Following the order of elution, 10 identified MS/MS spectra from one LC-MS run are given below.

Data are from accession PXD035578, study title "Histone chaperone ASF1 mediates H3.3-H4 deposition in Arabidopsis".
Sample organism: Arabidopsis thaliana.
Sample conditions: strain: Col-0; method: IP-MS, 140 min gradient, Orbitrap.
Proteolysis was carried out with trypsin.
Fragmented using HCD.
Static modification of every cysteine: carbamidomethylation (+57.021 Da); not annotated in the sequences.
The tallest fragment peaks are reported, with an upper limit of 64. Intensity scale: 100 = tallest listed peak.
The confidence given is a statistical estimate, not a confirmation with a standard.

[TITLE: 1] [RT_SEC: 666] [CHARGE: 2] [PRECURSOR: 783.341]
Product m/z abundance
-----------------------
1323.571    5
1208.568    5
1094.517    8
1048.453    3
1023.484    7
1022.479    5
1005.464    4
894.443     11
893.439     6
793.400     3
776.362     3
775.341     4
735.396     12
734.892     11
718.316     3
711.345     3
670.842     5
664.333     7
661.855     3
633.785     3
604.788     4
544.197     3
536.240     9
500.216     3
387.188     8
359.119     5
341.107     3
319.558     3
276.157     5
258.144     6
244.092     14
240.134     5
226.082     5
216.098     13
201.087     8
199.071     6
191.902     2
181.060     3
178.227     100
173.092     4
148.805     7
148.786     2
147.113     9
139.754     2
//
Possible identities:
1. NEDNAETQKMEEK	confident, 99%
Elemental formula: C61H100N18O28S; Observed mass: 1564.667 Da; Residues whose order the peaks leave open: N1-E2, N4-A5, T7-Q8, M10-E11
Assigned peaks: 244.092 [b2] | 216.098 [a2] | 536.240 [y4] | 147.113 [y1] | 387.188 [y3-H2O] | 664.333 [y5] | 258.144 [y2-H2O] | 893.439 [y7] | 359.119 [b3] | 276.157 [y2] | 226.082 [b2-H2O] | 1022.479 [y8] | 544.197 [b5] | 341.107 [b3-H2O]

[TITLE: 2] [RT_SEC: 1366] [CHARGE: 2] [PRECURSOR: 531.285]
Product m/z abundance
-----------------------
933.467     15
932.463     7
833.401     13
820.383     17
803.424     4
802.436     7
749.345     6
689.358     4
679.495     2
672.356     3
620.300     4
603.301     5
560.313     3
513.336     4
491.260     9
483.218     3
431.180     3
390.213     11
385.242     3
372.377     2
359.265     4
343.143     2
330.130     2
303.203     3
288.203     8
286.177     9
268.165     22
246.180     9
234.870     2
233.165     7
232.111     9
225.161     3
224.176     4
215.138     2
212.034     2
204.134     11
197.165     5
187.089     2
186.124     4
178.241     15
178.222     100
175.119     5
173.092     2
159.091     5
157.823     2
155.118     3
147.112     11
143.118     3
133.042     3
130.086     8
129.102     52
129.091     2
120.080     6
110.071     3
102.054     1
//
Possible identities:
1. KLAEETWGK	confident, 99%
Elemental formula: C48H76N12O15; Observed mass: 1060.555 Da; Residues whose order the peaks leave open: none
Assigned peaks: 129.102 [y1-H2O] | 820.383 [y7] | 933.467 [y8] | 390.213 [y3] | 204.134 [y2] | 147.112 [y1] | 491.260 [y4] | 130.086 [y1-NH3] | 749.345 [y6] | 159.091 [immonium W] | 620.300 [y5] | 186.124 [y2-H2O] | 224.176 [b2-H2O] | 225.161 [b2-NH3] | 672.356 [b6] | 330.130 [internal-AEE] | 102.054 [immonium E]

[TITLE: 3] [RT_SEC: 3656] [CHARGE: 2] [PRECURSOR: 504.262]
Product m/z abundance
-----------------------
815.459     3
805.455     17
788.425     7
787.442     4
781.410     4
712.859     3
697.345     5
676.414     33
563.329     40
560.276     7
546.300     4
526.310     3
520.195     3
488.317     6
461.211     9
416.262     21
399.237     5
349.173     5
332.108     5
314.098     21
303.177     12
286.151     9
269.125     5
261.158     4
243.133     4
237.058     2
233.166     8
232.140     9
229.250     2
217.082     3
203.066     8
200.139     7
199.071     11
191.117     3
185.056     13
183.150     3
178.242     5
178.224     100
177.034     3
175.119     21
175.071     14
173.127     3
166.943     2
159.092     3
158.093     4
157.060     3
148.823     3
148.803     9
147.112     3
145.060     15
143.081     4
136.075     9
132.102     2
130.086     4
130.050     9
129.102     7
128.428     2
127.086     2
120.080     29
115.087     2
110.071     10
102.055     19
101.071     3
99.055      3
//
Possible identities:
1. DSELFLQR	confident, 99%
Elemental formula: C44H70N12O15; Observed mass: 1006.509 Da; Residues whose order the peaks leave open: D1-S2
Assigned peaks: 563.329 [y4] | 676.414 [y5] | 120.080 [immonium F] | 175.119 [y1] | 416.262 [y3] | 314.098 [b3-H2O] | 102.055 [immonium E] | 805.455 [y6] | 175.071 [a2] | 185.056 [b2-H2O] | 303.177 [y2] | 199.071 [internal-SE-H2O] | 286.151 [y2-NH3] | 203.066 [b2] | 233.166 [internal-LF-CO] | 788.425 [y6-NH3] | 332.108 [b3] | 399.237 [y3-NH3] | 261.158 [internal-LF] | 158.093 [y1-NH3] | 787.442 [y6-H2O] | 243.133 [internal-EL] | 546.300 [y4-NH3] | 217.082 [internal-SE] | 101.071 [immonium Q]

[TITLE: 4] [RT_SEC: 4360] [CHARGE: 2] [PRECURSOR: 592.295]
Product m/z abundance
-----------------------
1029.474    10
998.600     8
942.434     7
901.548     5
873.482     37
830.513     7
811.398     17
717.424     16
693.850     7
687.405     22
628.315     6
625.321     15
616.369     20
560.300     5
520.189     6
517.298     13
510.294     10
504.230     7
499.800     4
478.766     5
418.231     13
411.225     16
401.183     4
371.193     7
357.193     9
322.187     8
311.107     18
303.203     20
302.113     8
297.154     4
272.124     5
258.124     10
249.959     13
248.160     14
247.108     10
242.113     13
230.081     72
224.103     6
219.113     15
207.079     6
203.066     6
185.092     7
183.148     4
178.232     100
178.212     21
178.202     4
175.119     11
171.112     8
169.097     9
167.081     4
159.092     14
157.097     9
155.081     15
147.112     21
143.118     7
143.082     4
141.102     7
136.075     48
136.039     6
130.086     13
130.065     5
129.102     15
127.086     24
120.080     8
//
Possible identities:
1. YM[+15.9949]WAVVDGVK	confident, 99%
Elemental formula: C55H82N12O15S; Observed mass: 1182.575 Da; Residues whose order the peaks leave open: Y1-M2, G8-V9
Assigned peaks: 136.075 [immonium Y] | 873.482 [y8] | 687.405 [y7] | 147.112 [y1] | 303.203 [y3] | 616.369 [y6] | 311.107 [b2] | 129.102 [y1-H2O] | 159.092 [immonium W] | 418.231 [y4] | 517.298 [y5] | 130.086 [y1-NH3] | 247.108 [b2-CH4SO] | 357.193 [internal-WAV] | 371.193 [internal-VVDG] | 504.230 [internal-M[+15.9949]WAV] | 272.124 [internal-VDG]
Probable second peptide in the scan: GPSMWDVYTK/2 at m/z 592.28, with 155.081 [b2] | 242.113 [b3] | 248.160 [y2] | 411.225 [y3] | 510.294 [y4] | 625.321 [y5] | 811.398 [y6] | 942.434 [y7] | 1029.474 [y8]

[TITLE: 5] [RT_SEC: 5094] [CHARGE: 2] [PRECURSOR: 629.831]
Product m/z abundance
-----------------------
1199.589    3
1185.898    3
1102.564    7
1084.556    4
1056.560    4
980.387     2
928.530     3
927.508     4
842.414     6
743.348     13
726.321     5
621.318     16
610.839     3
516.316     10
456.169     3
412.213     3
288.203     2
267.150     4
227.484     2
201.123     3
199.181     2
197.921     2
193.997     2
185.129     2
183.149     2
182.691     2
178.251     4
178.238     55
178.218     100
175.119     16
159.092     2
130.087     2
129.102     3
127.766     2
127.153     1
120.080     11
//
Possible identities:
1. RGWIDDVLER	fairly confident, 90%
Elemental formula: C55H87N17O17; Observed mass: 1257.647 Da; Residues whose order the peaks leave open: G2-D6, L8-E9
Assigned peaks: 175.119 [y1] | 621.318 [p-NH3++] | 743.348 [b6] | 516.316 [y4] | 1102.564 [y9] | 842.414 [b7] | 726.321 [b6-NH3] | 1084.556 [b9] | 159.092 [immonium W]

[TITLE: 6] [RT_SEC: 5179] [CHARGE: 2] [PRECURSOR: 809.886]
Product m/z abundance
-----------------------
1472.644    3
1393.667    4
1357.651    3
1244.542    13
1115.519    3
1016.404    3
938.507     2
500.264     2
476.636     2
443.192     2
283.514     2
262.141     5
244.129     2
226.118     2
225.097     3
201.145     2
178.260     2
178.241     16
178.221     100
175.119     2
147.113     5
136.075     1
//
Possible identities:
1. [+42.0106]-MEEVAREEVEIDK	fairly confident, 90%
Elemental formula: C67H111N17O27S; Observed mass: 1617.757 Da; Residues whose order the peaks leave open: M1-V9
Assigned peaks: 1244.542 [b10] | 147.113 [y1] | 262.141 [y2] | 1472.644 [b12] | 1115.519 [b9] | 1357.651 [b11] | 500.264 [y8-H2O++] | 244.129 [y2-H2O]

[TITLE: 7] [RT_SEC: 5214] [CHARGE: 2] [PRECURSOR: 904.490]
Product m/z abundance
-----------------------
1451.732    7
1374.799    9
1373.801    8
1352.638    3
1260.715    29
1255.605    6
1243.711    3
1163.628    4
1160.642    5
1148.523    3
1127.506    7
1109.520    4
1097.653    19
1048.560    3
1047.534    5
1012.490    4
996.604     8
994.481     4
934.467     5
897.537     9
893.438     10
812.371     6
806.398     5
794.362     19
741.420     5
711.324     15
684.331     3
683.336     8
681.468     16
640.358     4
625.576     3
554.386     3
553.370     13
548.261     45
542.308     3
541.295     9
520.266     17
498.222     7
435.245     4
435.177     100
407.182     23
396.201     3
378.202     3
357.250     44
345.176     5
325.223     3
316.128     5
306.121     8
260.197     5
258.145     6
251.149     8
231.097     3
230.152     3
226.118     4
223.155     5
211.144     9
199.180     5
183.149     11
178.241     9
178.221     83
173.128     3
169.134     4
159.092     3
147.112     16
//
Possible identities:
1. [-17.0265]-QWHLYTVTDKPVPIK	confident, 99%
Elemental formula: C87H130N20O22; Observed mass: 1806.965 Da; Residues whose order the peaks leave open: Q1-H3, P11-V12
Assigned peaks: 435.177 [b3] | 548.261 [b4] | 357.250 [y3] | 1260.715 [y11] | 407.182 [a3] | 794.362 [b6-H2O] | 1097.653 [y10] | 520.266 [a4] | 681.468 [y6] | 147.112 [y1] | 711.324 [b5] | 553.370 [y5] | 183.149 [internal-PI-CO] | 893.438 [b7-H2O] | 211.144 [internal-PI] | 1374.799 [y12 isotope] | 897.537 [y8] | 996.604 [y9] | 1373.801 [y12] | 251.149 [internal-HL] | 1127.506 [b9] | 1451.732 [b12] | 812.371 [b6] | 1255.605 [b10] | 345.176 [internal-TDK] | 223.155 [internal-HL-CO] | 260.197 [y2] | 994.481 [b8-H2O] | 1012.490 [b8] | 378.202 [internal-LYT] | 325.223 [internal-KPV] | 159.092 [immonium W]

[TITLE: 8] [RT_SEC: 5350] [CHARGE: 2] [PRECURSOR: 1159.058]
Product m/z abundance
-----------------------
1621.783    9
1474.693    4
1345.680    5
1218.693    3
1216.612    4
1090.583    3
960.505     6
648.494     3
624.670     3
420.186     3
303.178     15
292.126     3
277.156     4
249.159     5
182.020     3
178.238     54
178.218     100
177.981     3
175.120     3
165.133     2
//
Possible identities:
1. IYYQQFEEQQTQSLIDQR	fairly confident, 90%
Elemental formula: C102H153N27O35; Observed mass: 2316.101 Da; Residues whose order the peaks leave open: I1-Y2, Y3-Q5, T11-D16
Assigned peaks: 303.178 [y2] | 1621.783 [y13] | 960.505 [y8] | 1345.680 [y11] | 249.159 [a2] | 1216.612 [y10] | 277.156 [b2] | 1474.693 [y12] | 175.120 [y1] | 420.186 [internal-YQQ]

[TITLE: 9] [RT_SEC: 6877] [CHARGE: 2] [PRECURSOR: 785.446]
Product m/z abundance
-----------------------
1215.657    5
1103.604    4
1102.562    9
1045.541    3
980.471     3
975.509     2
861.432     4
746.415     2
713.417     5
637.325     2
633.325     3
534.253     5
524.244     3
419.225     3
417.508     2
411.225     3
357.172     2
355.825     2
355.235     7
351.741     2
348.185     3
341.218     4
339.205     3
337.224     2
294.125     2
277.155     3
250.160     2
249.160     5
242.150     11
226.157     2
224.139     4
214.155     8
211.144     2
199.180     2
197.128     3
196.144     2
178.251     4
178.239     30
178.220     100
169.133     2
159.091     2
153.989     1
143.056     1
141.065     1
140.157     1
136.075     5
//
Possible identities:
1. QLILGAIDLVDANSK	confident, 99%
Elemental formula: C69H120N18O23; Observed mass: 1568.877 Da; Residues whose order the peaks leave open: Q1-L2, A6-I7, N13-K15
Assigned peaks: 242.150 [b2] | 1102.562 [y11] | 214.155 [a2] | 355.235 [b3] | 1215.657 [y12] | 534.253 [y5] | 861.432 [y8] | 224.139 [b2-H2O] | 419.225 [y4] | 633.325 [y6] | 1045.541 [y10] | 348.185 [y3] | 746.415 [y7] | 337.224 [b3-H2O]

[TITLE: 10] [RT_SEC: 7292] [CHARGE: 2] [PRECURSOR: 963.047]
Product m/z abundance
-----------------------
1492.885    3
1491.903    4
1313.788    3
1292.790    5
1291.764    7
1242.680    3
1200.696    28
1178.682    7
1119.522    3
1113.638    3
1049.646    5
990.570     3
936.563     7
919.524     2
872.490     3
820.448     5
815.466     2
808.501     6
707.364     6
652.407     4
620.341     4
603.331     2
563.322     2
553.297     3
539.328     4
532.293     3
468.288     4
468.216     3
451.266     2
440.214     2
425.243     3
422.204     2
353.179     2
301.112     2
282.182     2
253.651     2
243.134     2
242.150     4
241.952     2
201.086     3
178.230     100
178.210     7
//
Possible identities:
1. IQQSLLEIQGVIAPLM[+15.9949]R	fairly confident, 90%
Elemental formula: C85H149N23O25S; Observed mass: 1924.079 Da; Residues whose order the peaks leave open: I1-Q2, Q3-L6, I8-Q9, V11-I12, P14-R17
Assigned peaks: 936.563 [y9-CH4SO] | 1291.764 [y12-CH4SO] | 1178.682 [y11-CH4SO] | 808.501 [y8-CH4SO] | 1049.646 [y10-CH4SO] | 242.150 [b2] | 539.328 [y5-CH4SO] | 468.288 [y4-CH4SO] | 652.407 [y6-CH4SO] | 872.490 [y8] | 1113.638 [y10] | 532.293 [y4] | 1242.680 [y11] | 553.297 [b5-NH3] | 815.466 [y7] | 353.179 [b3-NH3] | 440.214 [b4-NH3] | 603.331 [y5]